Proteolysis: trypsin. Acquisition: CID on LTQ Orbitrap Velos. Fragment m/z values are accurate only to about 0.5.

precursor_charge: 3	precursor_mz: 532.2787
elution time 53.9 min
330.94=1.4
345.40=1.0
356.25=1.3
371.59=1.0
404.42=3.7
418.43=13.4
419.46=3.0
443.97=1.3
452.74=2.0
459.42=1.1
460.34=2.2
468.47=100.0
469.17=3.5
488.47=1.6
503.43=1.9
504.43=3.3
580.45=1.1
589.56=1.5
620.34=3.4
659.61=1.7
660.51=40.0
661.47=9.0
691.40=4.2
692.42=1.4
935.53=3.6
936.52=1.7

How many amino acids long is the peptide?
Residue count: 11.

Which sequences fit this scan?
(itraq8)-IIEPM(ox)AC(cam)DGLR
Reliability: 0.99

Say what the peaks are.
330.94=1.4 ?
345.40=1.0 ?
356.25=1.3 ?
371.59=1.0 ?
404.42=3.7 ?
418.43=13.4 b1
419.46=3.0 b1 iso1
443.97=1.3 ?
452.74=2.0 b5++
459.42=1.1 ?
460.34=2.2 y4
468.47=100.0 y8++
469.17=3.5 ?
488.47=1.6 ?
503.43=1.9 ?
504.43=3.3 ?
580.45=1.1 ?
589.56=1.5 ?
620.34=3.4 y5
659.61=1.7 ?
660.51=40.0 b3
661.47=9.0 b3 iso1
691.40=4.2 y6
692.42=1.4 y6 iso1
935.53=3.6 y8
936.52=1.7 y8 iso1